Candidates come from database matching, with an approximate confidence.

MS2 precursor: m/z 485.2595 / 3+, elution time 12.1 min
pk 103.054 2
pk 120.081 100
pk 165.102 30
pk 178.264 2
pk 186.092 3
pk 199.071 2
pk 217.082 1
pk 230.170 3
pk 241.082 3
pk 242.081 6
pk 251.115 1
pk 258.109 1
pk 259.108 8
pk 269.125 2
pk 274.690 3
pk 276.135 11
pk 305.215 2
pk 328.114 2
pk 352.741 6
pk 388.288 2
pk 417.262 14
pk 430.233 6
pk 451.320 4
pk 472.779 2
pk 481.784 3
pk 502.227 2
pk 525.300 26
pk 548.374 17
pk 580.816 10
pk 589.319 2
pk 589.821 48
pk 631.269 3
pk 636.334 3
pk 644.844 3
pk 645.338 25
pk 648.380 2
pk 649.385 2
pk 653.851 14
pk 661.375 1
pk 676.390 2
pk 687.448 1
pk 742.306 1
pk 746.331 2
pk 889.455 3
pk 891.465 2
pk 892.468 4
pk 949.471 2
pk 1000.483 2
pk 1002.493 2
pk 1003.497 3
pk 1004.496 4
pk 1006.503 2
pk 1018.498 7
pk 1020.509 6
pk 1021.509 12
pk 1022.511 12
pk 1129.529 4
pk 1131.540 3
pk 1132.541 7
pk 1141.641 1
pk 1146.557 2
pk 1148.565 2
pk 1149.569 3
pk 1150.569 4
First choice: FQESEERPK(tmtpro) - 99%
Elemental formula: C57[13C]7H101N15[15N]2O21
Calculated monoisotopic mass: 1452.7533 Da
Cleavages seen: 8 of 8
Protein match: Heat shock 70 kDa protein 4 (Hspa4, Q61316)
Location: 690-698
Peaks accounted for: 451.320 y1 | 548.374 y2 | 274.690 y2(2+) | 352.741 y3(2+) | 417.262 y4(2+) | 481.784 y5(2+) | 525.300 y6(2+) | 589.821 y7(2+) | 653.851 y8(2+) | 276.135 b2 | 502.227 b8(2+) | 687.448 y3-17 | 472.779 y5-18(2+) | 580.816 y7-18(2+) | 644.844 y8-18(2+) | 645.338 y8-17(2+) | 259.108 b2-17 | 199.071 int. ES-18 | 217.082 int. ES | 258.109 int. QE | 120.081 imm. F | 305.215 cleaved tag

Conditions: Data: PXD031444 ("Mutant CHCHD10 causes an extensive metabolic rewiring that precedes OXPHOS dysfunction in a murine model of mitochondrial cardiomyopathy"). The sample material stems from Mus musculus. Sample details: material: heart. Proteins were cut into peptides with trypsin. Peptides were fragmented with HCD and the spectra were recorded on Orbitrap Fusion Lumos.